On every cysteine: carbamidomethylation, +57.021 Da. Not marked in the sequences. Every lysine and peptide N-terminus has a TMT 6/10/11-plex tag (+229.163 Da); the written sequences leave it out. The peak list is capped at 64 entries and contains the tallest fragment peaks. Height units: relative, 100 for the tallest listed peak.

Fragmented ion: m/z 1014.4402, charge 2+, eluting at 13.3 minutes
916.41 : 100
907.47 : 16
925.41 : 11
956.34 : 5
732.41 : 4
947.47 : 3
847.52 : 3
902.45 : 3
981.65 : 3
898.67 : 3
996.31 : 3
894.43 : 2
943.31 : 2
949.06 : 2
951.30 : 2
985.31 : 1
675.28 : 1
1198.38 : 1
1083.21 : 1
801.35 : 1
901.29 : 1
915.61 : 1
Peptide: TSQEGS[Phospho]S[Phospho]DDAERK
Estimated confidence: 0.50
Runners-up: TS[Phospho]QEGSS[Phospho]DDAERK (confidence 0.20); T[Phospho]SQEGSS[Phospho]DDAERK (confidence 0.10); other (confidence 0.20)
The doubt is over which residue is modified.
Measured neutral mass: 2026.866 Da
Identified fragments, assuming the first:
801.35	b6-H3PO4
847.52	y5

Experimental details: Material from Homo sapiens was analysed. The sample: strain: HEK293T; material: cells; extract: phosphopeptide enrichment (Fe-NTA); fraction: 1. Digestion of the proteins employed trypsin. Which instrument and fragmentation? Orbitrap Fusion Lumos and CID. Fragment tolerance: 0.5 m/z.